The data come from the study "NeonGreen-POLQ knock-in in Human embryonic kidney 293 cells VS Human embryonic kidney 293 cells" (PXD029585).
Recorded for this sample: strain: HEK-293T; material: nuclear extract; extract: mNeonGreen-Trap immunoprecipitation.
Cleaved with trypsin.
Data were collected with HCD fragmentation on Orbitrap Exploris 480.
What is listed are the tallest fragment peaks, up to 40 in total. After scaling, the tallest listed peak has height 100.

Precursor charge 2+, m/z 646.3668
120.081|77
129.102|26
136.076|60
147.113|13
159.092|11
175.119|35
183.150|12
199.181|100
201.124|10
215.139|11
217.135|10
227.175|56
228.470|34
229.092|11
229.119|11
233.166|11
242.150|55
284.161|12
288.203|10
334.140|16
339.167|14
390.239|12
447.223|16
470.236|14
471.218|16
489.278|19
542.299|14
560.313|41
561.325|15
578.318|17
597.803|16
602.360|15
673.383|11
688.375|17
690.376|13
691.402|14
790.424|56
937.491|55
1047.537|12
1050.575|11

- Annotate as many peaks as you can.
  m/z 175.12: y1
m/z 288.20: y2
m/z 602.36: y6
m/z 790.42: y8
m/z 937.49: y9
m/z 1050.58: y10
m/z 242.15: b3
m/z 120.08: Imm-F

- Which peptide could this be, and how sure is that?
  AGLLFGMGLSGIR
ID confidence: 90%
Other contenders: -

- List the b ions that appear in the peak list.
  b3.

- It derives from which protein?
  Ankyrin repeat domain-containing protein 11 (ANKRD11, Q6UB99), residues 94 to 106.

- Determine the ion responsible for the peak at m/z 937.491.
  m/z 937.491 is identified as y9, representing the last 9 residues (FGMGLSGIR), charge 1+.